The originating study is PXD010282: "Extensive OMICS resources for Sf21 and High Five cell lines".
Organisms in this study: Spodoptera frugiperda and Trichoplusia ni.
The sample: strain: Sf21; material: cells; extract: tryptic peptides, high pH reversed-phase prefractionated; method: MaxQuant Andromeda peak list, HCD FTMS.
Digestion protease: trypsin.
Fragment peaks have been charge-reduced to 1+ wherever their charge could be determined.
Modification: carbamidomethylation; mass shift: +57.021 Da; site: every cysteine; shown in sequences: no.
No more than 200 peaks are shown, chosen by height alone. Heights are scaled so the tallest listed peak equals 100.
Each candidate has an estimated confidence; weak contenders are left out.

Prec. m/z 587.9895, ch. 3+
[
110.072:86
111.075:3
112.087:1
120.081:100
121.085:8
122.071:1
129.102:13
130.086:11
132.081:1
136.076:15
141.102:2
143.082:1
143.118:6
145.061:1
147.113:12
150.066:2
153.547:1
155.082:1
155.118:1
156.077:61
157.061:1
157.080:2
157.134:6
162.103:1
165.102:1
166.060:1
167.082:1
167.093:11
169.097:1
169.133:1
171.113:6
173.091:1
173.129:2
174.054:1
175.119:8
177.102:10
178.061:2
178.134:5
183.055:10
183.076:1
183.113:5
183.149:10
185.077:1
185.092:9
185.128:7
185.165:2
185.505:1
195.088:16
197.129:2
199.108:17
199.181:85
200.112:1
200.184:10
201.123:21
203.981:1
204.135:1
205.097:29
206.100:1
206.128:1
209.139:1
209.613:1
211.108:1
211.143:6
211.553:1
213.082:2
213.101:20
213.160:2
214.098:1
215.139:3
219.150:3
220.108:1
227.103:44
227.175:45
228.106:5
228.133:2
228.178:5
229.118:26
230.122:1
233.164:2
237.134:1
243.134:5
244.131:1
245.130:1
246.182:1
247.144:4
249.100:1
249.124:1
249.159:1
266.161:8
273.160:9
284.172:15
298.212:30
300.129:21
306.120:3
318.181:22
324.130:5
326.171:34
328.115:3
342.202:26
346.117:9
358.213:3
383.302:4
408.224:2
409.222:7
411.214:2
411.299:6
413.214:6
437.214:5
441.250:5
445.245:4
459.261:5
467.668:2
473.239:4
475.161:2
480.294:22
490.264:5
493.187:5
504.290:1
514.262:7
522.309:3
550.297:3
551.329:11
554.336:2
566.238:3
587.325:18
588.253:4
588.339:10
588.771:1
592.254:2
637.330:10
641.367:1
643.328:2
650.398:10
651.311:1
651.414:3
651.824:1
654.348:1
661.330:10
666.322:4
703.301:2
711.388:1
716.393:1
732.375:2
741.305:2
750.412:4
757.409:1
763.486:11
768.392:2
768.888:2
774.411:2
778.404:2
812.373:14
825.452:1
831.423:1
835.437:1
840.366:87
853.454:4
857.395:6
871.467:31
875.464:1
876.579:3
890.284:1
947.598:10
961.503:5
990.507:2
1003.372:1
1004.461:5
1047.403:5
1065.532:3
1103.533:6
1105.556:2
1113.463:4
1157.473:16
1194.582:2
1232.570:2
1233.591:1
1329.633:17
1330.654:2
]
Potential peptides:
  ILDLLEGHPIFTLSGH - 99%
Modifications: none
Error: +0.3 ppm
Backbone bonds with an ion: 12 of 15
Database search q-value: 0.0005
Termini: one end was not made by the enzyme
Stretches of unproven order: E6-H8
Ion assignments:
y1: 156.08
y2: 213.10
y3: 300.13
y4: 413.21
y5: 514.26
y6: 661.33
y7: 774.41
y8: 871.47
y11: 1194.58
y14^2: 768.39
y15^3: 550.30
b2: 227.18
b3: 342.20
y2-H2O: 195.09
y8-H2O: 853.45
y9-H2O: 990.51
a2: 199.18
SG internal: 145.06
LS-CO internal: 173.13
LS-H2O internal: 183.11
PI-CO internal: 183.15
TL-H2O internal: 197.13
LS internal: 201.12
PI internal: 211.14
TL internal: 215.14
LD internal: 229.12
LE internal: 243.13
FT internal: 249.12
EGH-H2O internal: 306.12
EGH internal: 324.13
PIF internal: 358.21
LEGH internal: 437.21
PIFT internal: 459.26
imm H: 110.07
imm F: 120.08
imm H 13C: 111.08
imm F 13C: 121.09
y1 13C: 157.08
a2 13C: 200.18
b2 13C: 228.18
LD internal 13C: 230.12
y14^2 13C: 768.89